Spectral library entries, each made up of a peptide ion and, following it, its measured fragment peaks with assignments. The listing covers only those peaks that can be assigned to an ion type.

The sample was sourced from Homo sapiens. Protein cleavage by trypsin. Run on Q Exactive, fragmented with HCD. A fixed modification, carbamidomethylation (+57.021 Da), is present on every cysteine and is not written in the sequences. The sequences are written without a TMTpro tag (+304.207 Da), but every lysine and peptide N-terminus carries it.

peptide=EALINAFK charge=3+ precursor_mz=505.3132
	120.081: 40 Imm-F
	158.093: 11 int(NA-CO)
	186.088: 5 int(NA)
	228.135: 8 int(IN)
	299.171: 1 int(INA)
	299.697: 1 y2++
	305.214: 10 whole tag
	333.156: 1 int(NAF)
	406.263: 4 a1
	434.258: 34 b1
	451.320: 65 y1
	477.300: 8 a2
	487.283: 1 b2-H2O
	590.384: 20 a3
	598.389: 28 y2
	600.365: 2 b3-H2O
	618.379: 100 b3
	669.426: 6 y3
	703.467: 3 a4
	731.463: 19 b4
	766.442: 2 y4-NH3
	783.468: 4 y4
	845.507: 5 b5
Reliability: firm

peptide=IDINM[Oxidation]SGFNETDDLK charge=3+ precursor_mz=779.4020
	120.081: 53 Imm-F
	177.102: 8 int(GF-CO)
	199.071: 3 int(TD-H2O)
	205.097: 4 int(GF)
	216.098: 6 int(NE-CO)
	217.064: 6 int(M[Oxidation]S-H2O)
	217.081: 4 int(TD)
	226.082: 10 int(NE-H2O)
	235.074: 4 int(M[Oxidation]S)
	244.093: 11 int(NE)
	262.086: 6 int(NM[Oxidation])
	262.118: 8 int(FN)
	292.095: 3 int(M[Oxidation]SG)
	305.214: 16 whole tag
	332.108: 6 int(TDD)
	390.303: 13 a1
	418.298: 27 b1
	451.320: 72 y1
	533.325: 100 b2
	564.404: 32 y2
	618.413: 9 a3
	646.409: 50 b3
	679.430: 20 y3
	732.458: 7 a4
	760.452: 62 b4
	794.457: 17 y4
	843.488: 7 b5-CH4SO
	877.498: 3 y5-H2O
	895.505: 15 y5
	907.487: 7 b5
	930.515: 3 b6-CH4SO
	987.542: 5 b7-CH4SO
	994.520: 3 b6
	1006.536: 4 y6-H2O
	1024.550: 4 y6
	1051.543: 6 b7
	1138.597: 3 y7
	1170.615: 3 a8
	1198.613: 3 b8
Reliability: firm

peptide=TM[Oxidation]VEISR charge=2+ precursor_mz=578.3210
	102.055: 14 Imm-E
	112.087: 10 Imm-R-NH3
	158.092: 17 y1-NH3
	175.119: 51 y1
	245.124: 16 y2-NH3
	262.151: 6 y2
	305.214: 20 whole tag
	358.208: 6 y3-NH3
	375.235: 25 y3
	378.267: 9 a1
	406.262: 8 b1
	489.300: 9 b2-CH4SO
	525.299: 6 a2
	546.322: 100 parent-CH4SO++
	553.298: 8 b2
	588.367: 8 b3-CH4SO
	603.345: 8 y5
	652.364: 4 b3
	686.383: 8 y6-CH4SO
	717.409: 27 b4-CH4SO
	781.408: 7 b4
	830.490: 4 b5-CH4SO
Reliability: firm

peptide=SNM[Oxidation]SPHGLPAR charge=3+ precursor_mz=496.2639
	110.072: 86 Imm-H
	112.087: 10 Imm-R-NH3
	141.102: 8 int(PA-CO)
	158.092: 17 y1-NH3
	169.097: 11 int(PA)
	175.119: 86 y1
	195.088: 14 int(HG)
	207.124: 24 int(PH-CO)
	235.119: 28 int(PH)
	292.140: 12 int(PHG)
	305.214: 32 whole tag
	308.171: 12 int(HGL)
	325.690: 37 y6++
	326.180: 30 y3-NH3
	343.209: 45 y3
	374.216: 6 y7++
	392.246: 16 b1
	405.225: 10 int(PHGL)
	456.292: 19 y4
	478.293: 15 a2
	506.290: 76 b2
	513.314: 100 y5
	589.327: 23 b3-CH4SO
	650.373: 46 y6
	653.325: 6 b3
	676.359: 26 b4-CH4SO
	740.354: 9 b4
	747.427: 58 y7
	834.458: 14 y8
	1031.536: 9 y10-CH4SO
Reliability: firm

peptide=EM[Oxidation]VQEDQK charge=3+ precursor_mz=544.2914
	101.071: 30 Imm-Q
	102.055: 19 Imm-E
	305.214: 42 whole tag
	406.262: 13 a1
	434.257: 100 b1
	451.320: 73 y1
	517.294: 34 b2-CH4SO
	562.352: 25 y2-NH3
	579.379: 17 y2
	581.292: 100 b2
	616.362: 11 b3-CH4SO
	652.366: 11 a3
	680.361: 24 b3
	694.405: 14 y3
	744.419: 5 b4-CH4SO
	823.449: 10 y4
Reliability: firm